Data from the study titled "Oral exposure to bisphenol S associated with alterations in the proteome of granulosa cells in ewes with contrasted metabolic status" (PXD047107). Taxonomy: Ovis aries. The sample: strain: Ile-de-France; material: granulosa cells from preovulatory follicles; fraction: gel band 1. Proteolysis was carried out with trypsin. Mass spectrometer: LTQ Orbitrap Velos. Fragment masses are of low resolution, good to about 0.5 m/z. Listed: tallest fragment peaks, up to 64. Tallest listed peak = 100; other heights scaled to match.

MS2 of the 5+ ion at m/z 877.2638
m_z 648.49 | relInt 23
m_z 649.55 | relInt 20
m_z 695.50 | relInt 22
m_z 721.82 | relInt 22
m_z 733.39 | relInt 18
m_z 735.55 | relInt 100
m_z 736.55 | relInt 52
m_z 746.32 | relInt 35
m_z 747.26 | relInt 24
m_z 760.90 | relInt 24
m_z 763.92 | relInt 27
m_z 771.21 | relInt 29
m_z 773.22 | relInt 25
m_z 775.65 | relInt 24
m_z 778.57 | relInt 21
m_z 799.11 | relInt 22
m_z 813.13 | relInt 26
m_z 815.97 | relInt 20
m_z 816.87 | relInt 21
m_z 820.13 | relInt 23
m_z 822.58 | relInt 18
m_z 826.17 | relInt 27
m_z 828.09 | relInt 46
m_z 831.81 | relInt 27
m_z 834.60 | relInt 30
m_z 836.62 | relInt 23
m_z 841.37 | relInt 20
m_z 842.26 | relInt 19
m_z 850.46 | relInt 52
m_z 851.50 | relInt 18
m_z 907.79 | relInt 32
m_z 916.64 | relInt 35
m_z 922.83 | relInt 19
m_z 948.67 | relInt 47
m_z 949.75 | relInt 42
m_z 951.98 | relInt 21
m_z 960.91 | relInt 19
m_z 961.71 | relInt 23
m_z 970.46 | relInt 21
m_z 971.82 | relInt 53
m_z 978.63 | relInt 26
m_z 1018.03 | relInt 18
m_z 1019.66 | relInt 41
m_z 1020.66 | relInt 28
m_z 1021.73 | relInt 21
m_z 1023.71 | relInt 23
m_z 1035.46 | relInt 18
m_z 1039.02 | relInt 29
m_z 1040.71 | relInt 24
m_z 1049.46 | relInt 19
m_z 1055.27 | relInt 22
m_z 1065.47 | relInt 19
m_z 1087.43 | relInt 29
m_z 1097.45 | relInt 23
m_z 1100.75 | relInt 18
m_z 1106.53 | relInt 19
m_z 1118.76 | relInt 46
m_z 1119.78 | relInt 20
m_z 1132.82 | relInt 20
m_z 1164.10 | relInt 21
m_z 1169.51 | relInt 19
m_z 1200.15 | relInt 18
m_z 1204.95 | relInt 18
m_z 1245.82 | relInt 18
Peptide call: LLSHTLLVTLAC(+57.02)HLPNDFTPAVHASLDKFLANVSTVLTSK, carrying a calcium ion in place of two protons (+37.947 Da) at an undetermined site (low, 40%)
Matched peaks: y6 at 648.49; y7 at 735.55; y8 at 834.60; y9 at 948.67; y10 at 1019.66; y11 at 1132.82; y17(2+) at 916.64; y21(2+) at 1118.76; y21(3+) at 746.32; b7 at 778.57; b9 at 978.63; b18(2+) at 1023.71; y7+i at 736.55; y10+i at 1020.66